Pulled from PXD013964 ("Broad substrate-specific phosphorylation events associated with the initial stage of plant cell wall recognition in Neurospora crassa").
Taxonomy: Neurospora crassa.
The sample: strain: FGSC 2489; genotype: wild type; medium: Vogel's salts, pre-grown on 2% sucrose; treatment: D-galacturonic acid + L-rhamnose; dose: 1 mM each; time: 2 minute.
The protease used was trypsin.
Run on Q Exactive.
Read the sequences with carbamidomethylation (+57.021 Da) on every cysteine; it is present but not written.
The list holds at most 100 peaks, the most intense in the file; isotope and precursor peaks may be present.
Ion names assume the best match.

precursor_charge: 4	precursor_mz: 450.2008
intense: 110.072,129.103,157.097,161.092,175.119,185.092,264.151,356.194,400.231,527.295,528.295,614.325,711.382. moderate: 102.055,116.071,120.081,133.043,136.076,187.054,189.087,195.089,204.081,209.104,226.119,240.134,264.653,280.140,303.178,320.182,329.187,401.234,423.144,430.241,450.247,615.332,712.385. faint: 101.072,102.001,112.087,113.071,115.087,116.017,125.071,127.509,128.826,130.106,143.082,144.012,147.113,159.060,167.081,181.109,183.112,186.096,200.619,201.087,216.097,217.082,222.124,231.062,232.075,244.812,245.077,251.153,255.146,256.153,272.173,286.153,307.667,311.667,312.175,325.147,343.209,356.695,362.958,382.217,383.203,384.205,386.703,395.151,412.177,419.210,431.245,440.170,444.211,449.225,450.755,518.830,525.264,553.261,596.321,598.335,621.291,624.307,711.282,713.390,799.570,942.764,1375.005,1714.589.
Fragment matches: immonium Q 101.072; immonium E 102.055; immonium H 110.072; immonium R-NH3 112.087; a1 133.043; y1 175.119; y3²⁺ 200.619; a2 204.081; b2 232.075; y4-NH3²⁺ 256.153; int(AAH) 280.140; y2-NH3 286.153; y2 303.178; y5-H2O²⁺ 320.182; b6-H2O²⁺ 325.147; y5²⁺ 329.187; y3-H2O 382.217; y3-NH3 383.203; y6²⁺ 386.703; y3 400.231; y3 isotope 401.234; a4 412.177; b4 440.170; y7²⁺ 444.211; a5 525.264; b5 553.261
ID: CAAHLNEDDDEKPQR (very strong)
Elemental formula: C71H112N24O29S
Precursor mass error: -0.4 ppm
Explained intensity: 30%
Bond coverage: 9 of 14
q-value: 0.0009
Protein's organism: Neurospora crassa